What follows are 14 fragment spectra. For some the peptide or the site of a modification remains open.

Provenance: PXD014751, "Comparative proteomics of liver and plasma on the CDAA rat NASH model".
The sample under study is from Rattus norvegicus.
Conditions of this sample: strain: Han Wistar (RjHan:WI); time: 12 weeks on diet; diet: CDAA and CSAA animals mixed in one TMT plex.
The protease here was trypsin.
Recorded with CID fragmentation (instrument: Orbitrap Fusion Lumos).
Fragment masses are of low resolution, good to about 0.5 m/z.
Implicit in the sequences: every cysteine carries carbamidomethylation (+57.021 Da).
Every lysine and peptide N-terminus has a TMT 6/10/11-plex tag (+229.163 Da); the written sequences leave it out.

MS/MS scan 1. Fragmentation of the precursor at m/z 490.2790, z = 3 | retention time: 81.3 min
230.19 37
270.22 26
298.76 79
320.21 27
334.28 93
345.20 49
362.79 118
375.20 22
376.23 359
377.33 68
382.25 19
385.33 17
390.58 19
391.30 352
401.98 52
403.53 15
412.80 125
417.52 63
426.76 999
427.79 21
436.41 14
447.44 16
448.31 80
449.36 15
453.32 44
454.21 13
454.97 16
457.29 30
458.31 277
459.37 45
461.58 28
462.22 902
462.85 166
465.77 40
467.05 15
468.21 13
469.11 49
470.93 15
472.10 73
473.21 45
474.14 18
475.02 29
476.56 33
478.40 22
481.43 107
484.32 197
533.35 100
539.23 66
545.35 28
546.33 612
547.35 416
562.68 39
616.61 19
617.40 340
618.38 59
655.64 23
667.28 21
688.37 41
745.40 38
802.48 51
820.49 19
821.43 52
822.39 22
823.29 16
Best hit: N[+0.9840]GHGAGGAAGLK
Confidence: confident, 99%
Formula: C57[13C]8H107N17[15N]2O19 | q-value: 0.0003 | From protein: Ethanolamine-phosphate cytidylyltransferase (Pcyt2, O88637) | Order not shown by the fragments: G2-H3, G4-A5, G10-L11
Peak annotations: [(426.76, "b8++"), (462.22, "b9++"), (546.33, "y3"), (376.23, "y1"), (391.30, "b7++"), (617.40, "y4"), (484.32, "parent-H2O+++"), (362.79, "b6++"), (334.28, "b5++"), (377.33, "y1 isotope"), (539.23, "b3"), (618.38, "y4 isotope"), (802.48, "y7"), (345.20, "b1"), (688.37, "y5"), (465.77, "y9++"), (745.40, "y6"), (667.28, "b5")]

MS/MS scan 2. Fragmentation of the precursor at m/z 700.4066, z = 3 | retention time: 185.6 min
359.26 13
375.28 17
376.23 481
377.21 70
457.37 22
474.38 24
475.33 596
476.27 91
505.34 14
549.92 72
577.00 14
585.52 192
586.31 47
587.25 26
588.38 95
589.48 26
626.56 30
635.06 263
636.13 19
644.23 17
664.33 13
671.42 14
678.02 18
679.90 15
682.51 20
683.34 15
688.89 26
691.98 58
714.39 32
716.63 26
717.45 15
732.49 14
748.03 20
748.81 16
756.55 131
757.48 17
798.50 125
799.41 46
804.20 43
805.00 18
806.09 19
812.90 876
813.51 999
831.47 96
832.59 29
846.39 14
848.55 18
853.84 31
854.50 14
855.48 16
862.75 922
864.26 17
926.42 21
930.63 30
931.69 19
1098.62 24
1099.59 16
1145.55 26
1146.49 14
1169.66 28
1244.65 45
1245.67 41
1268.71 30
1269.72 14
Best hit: VGEALVGNEAVDQLVK
Confidence: confident, 99%
Formula: C87[13C]8H161N21[15N]2O29 | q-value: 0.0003 | From protein: Signal recognition particle receptor subunit alpha (Srpra, Q3KRC3) | Order not shown by the fragments: V1-V6, N8-E9, D12-Q13
Peak annotations: [(862.75, "b15++"), (812.90, "b14++"), (475.33, "y2"), (376.23, "y1"), (635.06, "b11++"), (585.52, "b10++"), (756.55, "b13++"), (798.50, "b6"), (831.47, "y5"), (588.38, "y3"), (476.27, "y2 isotope"), (549.92, "b9++"), (377.21, "y1 isotope"), (691.98, "y11-H2O++"), (799.41, "b6 isotope"), (1244.65, "y9"), (1245.67, "y9 isotope"), (1268.71, "b11"), (930.63, "y6"), (832.59, "y5 isotope"), (1169.66, "b10"), (589.48, "y3 isotope"), (1098.62, "b9"), (457.37, "y2-H2O"), (931.69, "y6 isotope"), (1099.59, "b9 isotope"), (1269.72, "b11 isotope")]

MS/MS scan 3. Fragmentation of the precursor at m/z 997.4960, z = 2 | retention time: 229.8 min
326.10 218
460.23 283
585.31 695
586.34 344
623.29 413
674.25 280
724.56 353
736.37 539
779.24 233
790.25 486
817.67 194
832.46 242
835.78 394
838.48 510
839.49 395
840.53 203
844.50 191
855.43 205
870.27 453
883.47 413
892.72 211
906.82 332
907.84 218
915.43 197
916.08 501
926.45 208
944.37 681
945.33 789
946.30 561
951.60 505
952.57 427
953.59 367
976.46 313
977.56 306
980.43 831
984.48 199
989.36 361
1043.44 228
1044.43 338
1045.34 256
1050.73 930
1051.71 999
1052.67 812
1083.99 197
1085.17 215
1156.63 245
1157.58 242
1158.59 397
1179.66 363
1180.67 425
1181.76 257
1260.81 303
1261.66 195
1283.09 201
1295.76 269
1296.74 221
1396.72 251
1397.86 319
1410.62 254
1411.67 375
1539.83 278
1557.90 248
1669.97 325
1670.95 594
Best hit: QVQGPVLVEDTCLCF
Confidence: likely, 75%
Not ruled out: another sequence or form (unlikely, 25%)
Peak annotations: [(1050.73, "b8"), (585.31, "b3"), (944.37, "y7"), (838.48, "b6"), (951.60, "b7"), (1179.66, "b9"), (586.34, "b3 isotope"), (1156.63, "y9"), (1043.44, "y8"), (326.10, "y2")]

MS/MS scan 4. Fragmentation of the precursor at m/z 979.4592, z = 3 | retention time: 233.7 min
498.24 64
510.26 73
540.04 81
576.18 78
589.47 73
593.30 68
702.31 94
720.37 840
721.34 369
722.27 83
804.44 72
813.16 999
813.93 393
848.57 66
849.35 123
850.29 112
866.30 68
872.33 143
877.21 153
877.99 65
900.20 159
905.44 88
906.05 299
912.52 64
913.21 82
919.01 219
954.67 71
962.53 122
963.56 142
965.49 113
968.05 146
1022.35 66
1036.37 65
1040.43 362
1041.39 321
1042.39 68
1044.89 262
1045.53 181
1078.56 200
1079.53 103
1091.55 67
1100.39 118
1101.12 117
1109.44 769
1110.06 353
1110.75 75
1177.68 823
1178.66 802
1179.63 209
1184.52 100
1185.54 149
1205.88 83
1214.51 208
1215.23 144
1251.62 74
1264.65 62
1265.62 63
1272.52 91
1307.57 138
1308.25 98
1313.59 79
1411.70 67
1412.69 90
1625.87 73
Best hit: CQDMVMAELVNSGEDVLVFYNDR via the M+3 peak
Confidence: possible, 40%
Not ruled out: another sequence or form (possible, 60%)
Peak annotations: [(813.16, "y6"), (1307.57, "b9"), (1184.52, "b19++"), (1272.52, "y22++"), (1313.59, "b21-H2O++"), (1110.75, "b18++"), (1251.62, "y10-H2O"), (804.44, "b12++"), (1036.37, "y18++"), (1265.62, "b20++")]

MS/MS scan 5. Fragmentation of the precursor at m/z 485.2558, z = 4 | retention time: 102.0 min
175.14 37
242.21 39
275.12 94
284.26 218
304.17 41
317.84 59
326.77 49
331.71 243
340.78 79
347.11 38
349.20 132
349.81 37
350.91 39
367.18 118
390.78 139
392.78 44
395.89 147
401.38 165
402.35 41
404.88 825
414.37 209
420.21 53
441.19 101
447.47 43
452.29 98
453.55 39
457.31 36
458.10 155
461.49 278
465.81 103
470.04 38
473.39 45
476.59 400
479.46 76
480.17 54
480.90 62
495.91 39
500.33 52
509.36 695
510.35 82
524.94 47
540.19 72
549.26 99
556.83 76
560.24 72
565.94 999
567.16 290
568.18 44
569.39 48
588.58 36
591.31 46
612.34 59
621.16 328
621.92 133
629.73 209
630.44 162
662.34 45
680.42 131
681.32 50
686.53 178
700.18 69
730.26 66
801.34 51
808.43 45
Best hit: HLSLQLSETCVHER
Confidence: confident, 99%
Formula: C79[13C]4H137N24[15N]O26S | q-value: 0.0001 | From protein: ATP-binding cassette, subfamily A (ABC1), member 8a (Abca8a, D3ZCF8) | Order not shown by the fragments: T9-C10
Peak annotations: [(565.94, "y9++"), (404.88, "b5++"), (509.36, "y8++"), (461.49, "b6++"), (284.26, "b3++"), (629.73, "y10++"), (686.53, "y11++"), (401.38, "y6++"), (458.10, "y11+++"), (680.42, "b4"), (367.18, "b1"), (465.81, "y7++"), (441.19, "y3"), (549.26, "b3-H2O"), (540.19, "y4"), (480.17, "b2"), (801.34, "y6"), (681.32, "b4 isotope"), (569.39, "b8++"), (662.34, "b4-H2O"), (808.43, "b5"), (304.17, "y2"), (175.14, "y1")]

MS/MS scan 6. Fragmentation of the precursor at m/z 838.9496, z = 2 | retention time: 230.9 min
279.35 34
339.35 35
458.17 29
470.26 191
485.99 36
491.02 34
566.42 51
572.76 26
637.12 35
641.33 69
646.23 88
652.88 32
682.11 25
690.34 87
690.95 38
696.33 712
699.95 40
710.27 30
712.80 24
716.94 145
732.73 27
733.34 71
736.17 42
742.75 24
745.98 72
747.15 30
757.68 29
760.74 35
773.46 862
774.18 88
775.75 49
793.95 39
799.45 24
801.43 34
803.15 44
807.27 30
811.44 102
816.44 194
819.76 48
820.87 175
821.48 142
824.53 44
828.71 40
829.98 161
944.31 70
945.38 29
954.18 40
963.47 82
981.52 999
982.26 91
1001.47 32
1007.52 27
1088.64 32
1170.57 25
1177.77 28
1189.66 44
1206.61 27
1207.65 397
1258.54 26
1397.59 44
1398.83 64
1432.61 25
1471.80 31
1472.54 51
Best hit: DISTSTFPEPQLL
Confidence: confident, 99%
Formula: C73[13C]4H122N15[15N]O25 | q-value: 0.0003 | Order not shown by the fragments: D1-I2, S3-T4, T6-F7, P8-E9, P10-Q11
Peak annotations: [(981.52, "b7"), (696.33, "y6"), (1207.65, "b9"), (816.44, "b6-H2O"), (470.26, "y4"), (829.98, "parent-H2O++"), (646.23, "b4"), (963.47, "b7-H2O"), (733.34, "b5"), (1189.66, "b9-H2O"), (458.17, "b2"), (1432.61, "b11")]

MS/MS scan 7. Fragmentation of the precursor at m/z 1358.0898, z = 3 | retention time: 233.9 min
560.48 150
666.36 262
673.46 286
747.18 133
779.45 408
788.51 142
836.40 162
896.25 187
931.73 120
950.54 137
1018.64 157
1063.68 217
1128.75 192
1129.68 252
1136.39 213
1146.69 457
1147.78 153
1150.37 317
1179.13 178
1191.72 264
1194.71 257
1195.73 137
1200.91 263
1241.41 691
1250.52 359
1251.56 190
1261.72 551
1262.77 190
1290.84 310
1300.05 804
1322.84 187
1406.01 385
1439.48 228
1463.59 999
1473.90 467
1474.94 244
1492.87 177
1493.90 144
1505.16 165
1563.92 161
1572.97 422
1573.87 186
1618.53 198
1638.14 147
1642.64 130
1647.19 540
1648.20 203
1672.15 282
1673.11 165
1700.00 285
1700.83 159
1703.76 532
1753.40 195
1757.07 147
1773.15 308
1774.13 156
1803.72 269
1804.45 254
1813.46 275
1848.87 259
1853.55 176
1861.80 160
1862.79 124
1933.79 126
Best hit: HVTVIGGGLMGAGIAQVAAATGHTVVLVDQTEDILAK via the M+1 peak
Confidence: possible, 45%
Not ruled out: HVTVIGGGLMGAGIAQ[+0.9840]VAAATGHTVVLVDQTEDILAK (unlikely, 30%); another sequence or form (unlikely, 25%)
Peak annotations (best match): [(1463.59, "b29++"), (1300.05, "b26++"), (1241.41, "b25-H2O++"), (1261.72, "y9"), (1647.19, "y32++"), (1703.76, "y33++"), (1473.90, "y11"), (1146.69, "y8"), (1572.97, "y12"), (779.45, "b5"), (1406.01, "b28++"), (1250.52, "b25++"), (1150.37, "b23++"), (1773.15, "y14"), (673.46, "y4"), (1700.00, "b33++"), (1672.15, "y13"), (1813.46, "b35++"), (1803.72, "y35++"), (1191.72, "b24-H2O++"), (1200.91, "b24++"), (666.36, "b4"), (1848.87, "b36++"), (1194.71, "b10"), (1129.68, "y8-NH3"), (1474.94, "y11 isotope"), (1439.48, "y27++"), (1063.68, "b9"), (1618.53, "y31++"), (1753.40, "y34++"), (1128.75, "y8-H2O"), (1262.77, "y9 isotope"), (896.25, "b17++"), (1322.84, "b12"), (1573.87, "y12 isotope"), (1492.87, "b14"), (1673.11, "y13 isotope"), (1505.16, "y28++"), (1563.92, "b15"), (1018.64, "y7"), (1774.13, "y14 isotope"), (1147.78, "y8 isotope"), (560.48, "y3"), (1638.14, "y32-H2O++"), (1493.90, "b14 isotope"), (788.51, "y5"), (950.54, "b8"), (1195.73, "b10 isotope"), (747.18, "b14++"), (1642.64, "b32++"), (931.73, "b18++")]

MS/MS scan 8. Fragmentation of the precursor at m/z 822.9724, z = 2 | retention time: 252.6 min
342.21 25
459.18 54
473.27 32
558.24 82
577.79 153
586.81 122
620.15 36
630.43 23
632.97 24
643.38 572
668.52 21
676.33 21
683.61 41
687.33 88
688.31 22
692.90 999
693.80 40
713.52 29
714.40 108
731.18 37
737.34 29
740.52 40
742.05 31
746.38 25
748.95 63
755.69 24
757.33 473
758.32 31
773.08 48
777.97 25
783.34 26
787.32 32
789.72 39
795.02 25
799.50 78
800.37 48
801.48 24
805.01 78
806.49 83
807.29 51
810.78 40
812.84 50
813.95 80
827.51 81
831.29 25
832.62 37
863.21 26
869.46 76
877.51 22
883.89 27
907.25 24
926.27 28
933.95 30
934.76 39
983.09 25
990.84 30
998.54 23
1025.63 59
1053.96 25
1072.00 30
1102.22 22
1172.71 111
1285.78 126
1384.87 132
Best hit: AAVENLPTFLVEL
Confidence: probable, 90%
Formula: C74[13C]4H126N15[15N]O22 | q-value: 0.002 | From protein: Importin subunit beta-1 (Kpnb1, P52296) | Order not shown by the fragments: A1-N5, P7-T8, E12-L13
Peak annotations: [(1384.87, "b11"), (1285.78, "b10"), (1172.71, "b9"), (714.40, "b5"), (827.51, "b6"), (813.95, "parent-H2O++"), (799.50, "a6"), (1025.63, "b8"), (473.27, "y4"), (342.21, "y3-H2O")]

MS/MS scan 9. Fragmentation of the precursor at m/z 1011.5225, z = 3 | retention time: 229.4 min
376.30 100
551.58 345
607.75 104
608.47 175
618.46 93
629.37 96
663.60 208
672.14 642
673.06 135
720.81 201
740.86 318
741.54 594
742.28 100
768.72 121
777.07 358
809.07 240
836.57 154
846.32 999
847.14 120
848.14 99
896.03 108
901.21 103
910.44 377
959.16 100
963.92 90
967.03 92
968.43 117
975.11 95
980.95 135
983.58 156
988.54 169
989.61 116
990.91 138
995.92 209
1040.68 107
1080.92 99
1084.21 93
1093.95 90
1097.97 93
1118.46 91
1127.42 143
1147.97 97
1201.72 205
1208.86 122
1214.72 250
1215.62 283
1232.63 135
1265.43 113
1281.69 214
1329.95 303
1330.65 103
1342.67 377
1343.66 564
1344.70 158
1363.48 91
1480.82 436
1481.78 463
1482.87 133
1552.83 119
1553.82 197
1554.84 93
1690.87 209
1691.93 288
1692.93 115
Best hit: HFDLMNNIQPLPGTWEEYLEK
Confidence: confident, 99%
Formula: C134[13C]8H212N30[15N]2O39S | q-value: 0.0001 | From protein: Sulfotransferase 1B1 (Sult1b1, P52847) | Order not shown by the fragments: H1-D3, P12-E16, E17-Y18, L19-E20
Peak annotations: [(846.32, "y12++"), (672.14, "b9++"), (1481.78, "y10 isotope"), (1480.82, "y10"), (910.44, "y5"), (1342.67, "b9"), (777.07, "b11++"), (551.58, "b7++"), (740.86, "y10++"), (1214.72, "b8"), (1690.87, "y12"), (720.81, "b10++"), (988.54, "b15-H2O++"), (1552.83, "b11"), (607.75, "b8++"), (376.30, "y1"), (742.28, "b4"), (1080.92, "y16++"), (629.37, "b3"), (618.46, "y3")]

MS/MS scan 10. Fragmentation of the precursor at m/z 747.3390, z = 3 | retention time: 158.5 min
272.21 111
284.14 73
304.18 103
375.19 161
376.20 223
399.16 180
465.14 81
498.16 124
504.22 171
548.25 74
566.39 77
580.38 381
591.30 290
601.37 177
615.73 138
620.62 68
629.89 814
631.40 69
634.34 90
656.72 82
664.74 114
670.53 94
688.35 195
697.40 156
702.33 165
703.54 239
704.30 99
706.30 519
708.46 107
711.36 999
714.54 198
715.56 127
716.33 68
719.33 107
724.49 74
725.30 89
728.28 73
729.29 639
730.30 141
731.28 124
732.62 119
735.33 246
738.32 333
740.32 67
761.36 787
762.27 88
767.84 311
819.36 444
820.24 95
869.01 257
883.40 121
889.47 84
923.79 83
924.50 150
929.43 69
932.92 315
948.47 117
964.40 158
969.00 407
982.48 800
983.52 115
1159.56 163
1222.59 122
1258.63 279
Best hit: NAWCPADDVYLDSEAER
Confidence: confident, 99%
Formula: C93[13C]4H143N24[15N]O34S | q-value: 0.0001 | From protein: Protein-glutamine gamma-glutamyltransferase 2 (Tgm2, Q9WVJ6) | Order not shown by the fragments: N1-W3, P5-A6, E16-R17
Peak annotations: [(711.36, "b10++"), (629.89, "b9++"), (982.48, "y8"), (761.36, "b4"), (706.30, "y6"), (819.36, "y7"), (969.00, "b15++"), (580.38, "b8++"), (767.84, "b11++"), (591.30, "y5"), (1258.63, "b9"), (869.01, "b13++"), (688.35, "y6-H2O"), (601.37, "b3"), (504.22, "y4"), (702.33, "b10-H2O++"), (1159.56, "b8"), (375.19, "y3"), (924.50, "b14-H2O++"), (983.52, "y8 isotope"), (304.18, "y2"), (820.24, "y7 isotope"), (762.27, "b4 isotope"), (656.72, "y11++"), (929.43, "b6"), (740.32, "y13++")]

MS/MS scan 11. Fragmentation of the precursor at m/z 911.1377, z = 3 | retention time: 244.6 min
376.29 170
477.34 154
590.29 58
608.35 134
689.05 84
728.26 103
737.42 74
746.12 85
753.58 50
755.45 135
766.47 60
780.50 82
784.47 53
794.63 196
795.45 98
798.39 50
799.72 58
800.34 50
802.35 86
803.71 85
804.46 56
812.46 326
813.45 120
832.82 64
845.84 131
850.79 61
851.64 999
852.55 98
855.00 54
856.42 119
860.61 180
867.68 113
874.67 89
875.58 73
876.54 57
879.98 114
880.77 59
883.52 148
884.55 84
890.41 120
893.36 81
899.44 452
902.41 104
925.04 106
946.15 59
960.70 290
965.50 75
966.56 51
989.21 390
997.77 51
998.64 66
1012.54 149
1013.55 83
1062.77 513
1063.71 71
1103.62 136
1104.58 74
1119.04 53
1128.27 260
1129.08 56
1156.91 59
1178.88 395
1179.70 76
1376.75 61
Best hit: FANALEEVCIETIEAGFMTK
Confidence: confident, 99%
Formula: C116[13C]8H197N25[15N]2O37S2 | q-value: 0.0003 | Order not shown by the fragments: F1-V8, C9-I10, T12-I13
Peak annotations: [(851.64, "b13-H2O++"), (1062.77, "b17++"), (1178.88, "b19++"), (989.21, "b16++"), (812.46, "y5"), (960.70, "b15++"), (1128.27, "b18++"), (860.61, "b13++"), (376.29, "y1"), (477.34, "y2"), (1012.54, "y7"), (883.52, "y6"), (1103.62, "b8"), (755.45, "y4"), (608.35, "y3"), (813.45, "y5 isotope"), (925.04, "b14++"), (689.05, "b10++"), (884.55, "y6 isotope"), (1013.55, "y7 isotope"), (737.42, "y4-H2O"), (1104.58, "b8 isotope"), (1376.75, "b10"), (590.29, "y3-H2O"), (1119.04, "b18-H2O++"), (753.58, "b11++")]

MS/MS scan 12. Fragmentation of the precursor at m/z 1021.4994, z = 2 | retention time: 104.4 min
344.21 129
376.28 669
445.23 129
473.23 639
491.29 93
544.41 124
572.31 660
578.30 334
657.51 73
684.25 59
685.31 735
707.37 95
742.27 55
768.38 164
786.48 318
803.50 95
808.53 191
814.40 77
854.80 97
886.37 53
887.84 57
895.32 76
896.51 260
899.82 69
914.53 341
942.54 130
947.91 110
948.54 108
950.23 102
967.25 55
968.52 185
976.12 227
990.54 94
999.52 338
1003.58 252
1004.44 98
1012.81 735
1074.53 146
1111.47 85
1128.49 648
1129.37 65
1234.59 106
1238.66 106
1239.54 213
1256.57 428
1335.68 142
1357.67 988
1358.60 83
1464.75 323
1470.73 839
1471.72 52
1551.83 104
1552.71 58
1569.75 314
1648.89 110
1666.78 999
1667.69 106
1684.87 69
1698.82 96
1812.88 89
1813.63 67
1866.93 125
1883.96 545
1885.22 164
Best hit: NEVLTQCCTESDK
Confidence: confident, 99%
Formula: C77[13C]8H142N20[15N]2O31S2 | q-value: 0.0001 | From protein: Albumin (Alb, P02770) | Order not shown by the fragments: none
Peak annotations: [(1666.78, "b12"), (1357.67, "y9"), (1470.73, "y10"), (685.31, "b4"), (1012.81, "parent-H2O++"), (376.28, "y1"), (572.31, "b3"), (1128.49, "y7"), (473.23, "b2"), (1256.57, "y8"), (914.53, "b6"), (578.30, "y3"), (1464.75, "b10"), (786.48, "b5"), (1569.75, "y11"), (896.51, "b6-H2O"), (1239.54, "y8-NH3"), (808.53, "y5"), (968.52, "y6"), (768.38, "b5-H2O"), (1074.53, "b7"), (1335.68, "b9"), (445.23, "a2"), (344.21, "b1"), (544.41, "a3"), (1667.69, "b12 isotope"), (1234.59, "b8"), (1551.83, "b11 or y11-H2O"), (1698.82, "y12"), (707.37, "y4"), (491.29, "y2"), (1111.47, "y7-NH3"), (1358.60, "y9 isotope"), (657.51, "a4"), (1129.37, "y7 isotope"), (1471.72, "y10 isotope")]

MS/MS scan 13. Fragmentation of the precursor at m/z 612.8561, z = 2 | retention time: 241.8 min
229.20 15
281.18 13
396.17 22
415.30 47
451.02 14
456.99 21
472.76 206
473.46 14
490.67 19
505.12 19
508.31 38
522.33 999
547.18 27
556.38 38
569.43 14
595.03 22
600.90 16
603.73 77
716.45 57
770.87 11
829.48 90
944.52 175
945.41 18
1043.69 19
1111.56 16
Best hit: YPLLIDVY
Confidence: confident, 99%
Formula: C58[13C]4H94N9[15N]O15 | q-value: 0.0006 | From protein: Dipeptidyl peptidase 4 (Dpp4, P14740) | Order not shown by the fragments: Y1-L4
Peak annotations: [(944.52, "b6"), (829.48, "b5"), (603.73, "parent-H2O++"), (716.45, "b4"), (396.17, "y3"), (1043.69, "b7"), (945.41, "b6 isotope"), (281.18, "y2")]

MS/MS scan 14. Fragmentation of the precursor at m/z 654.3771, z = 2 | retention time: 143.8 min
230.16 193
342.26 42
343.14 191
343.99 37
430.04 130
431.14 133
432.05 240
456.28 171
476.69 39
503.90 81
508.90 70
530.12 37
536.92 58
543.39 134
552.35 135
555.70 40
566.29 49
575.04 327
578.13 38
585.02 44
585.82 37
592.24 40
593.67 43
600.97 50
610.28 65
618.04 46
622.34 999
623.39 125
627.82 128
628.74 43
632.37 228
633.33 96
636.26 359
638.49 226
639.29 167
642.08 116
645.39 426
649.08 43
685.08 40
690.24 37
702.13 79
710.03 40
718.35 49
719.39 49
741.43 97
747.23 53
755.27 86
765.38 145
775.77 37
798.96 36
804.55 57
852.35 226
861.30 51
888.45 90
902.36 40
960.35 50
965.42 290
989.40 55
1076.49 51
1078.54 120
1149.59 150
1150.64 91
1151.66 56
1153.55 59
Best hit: LLSPTFTSGR
Confidence: confident, 99%
Formula: C56[13C]4H99N14[15N]O17 | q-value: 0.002 | Order not shown by the fragments: P4-T5, G9-R10
Peak annotations: [(622.34, "b4-H2O"), (645.39, "parent-H2O++"), (965.42, "y9"), (852.35, "y8"), (343.14, "b1"), (456.28, "b2"), (765.38, "y7"), (543.39, "b3"), (623.39, "b4-H2O isotope"), (741.43, "b5"), (888.45, "b6"), (989.40, "b7"), (747.23, "y7-H2O"), (1076.49, "b8")]